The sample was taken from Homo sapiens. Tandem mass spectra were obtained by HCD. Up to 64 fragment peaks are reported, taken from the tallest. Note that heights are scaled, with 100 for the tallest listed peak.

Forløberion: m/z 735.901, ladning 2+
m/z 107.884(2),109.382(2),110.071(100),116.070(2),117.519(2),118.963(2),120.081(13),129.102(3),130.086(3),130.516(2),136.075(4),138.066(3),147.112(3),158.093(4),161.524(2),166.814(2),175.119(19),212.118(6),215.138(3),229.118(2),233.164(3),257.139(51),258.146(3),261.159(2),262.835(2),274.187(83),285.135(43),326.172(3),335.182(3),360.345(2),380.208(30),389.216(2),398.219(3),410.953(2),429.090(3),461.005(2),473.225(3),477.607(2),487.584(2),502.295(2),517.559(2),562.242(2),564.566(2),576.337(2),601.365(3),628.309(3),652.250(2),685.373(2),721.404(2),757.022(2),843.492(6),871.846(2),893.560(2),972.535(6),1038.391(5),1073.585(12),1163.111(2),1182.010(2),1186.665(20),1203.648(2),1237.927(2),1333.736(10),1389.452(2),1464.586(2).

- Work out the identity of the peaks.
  [(175.119, "y1"), (274.187, "y2"), (389.216, "y3"), (502.295, "y4"), (601.365, "y5"), (843.492, "y7"), (972.535, "y8"), (1073.585, "y9"), (1186.665, "y10"), (1333.736, "y11"), (285.135, "b2"), (398.219, "b3"), (628.309, "b5"), (158.093, "y1-NH3"), (380.208, "b3-H2O"), (257.139, "a2"), (215.138, "int. LT"), (229.118, "int. EV"), (233.164, "int. FL-CO"), (261.159, "int. FL"), (473.225, "int. TEIE"), (110.071, "imm H"), (120.081, "imm F")]

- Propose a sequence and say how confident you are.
  HFLTEIEVLDVR (very strong)

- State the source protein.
  Protein flightless-1 homolog (FLII, Q13045), residues 360 to 371.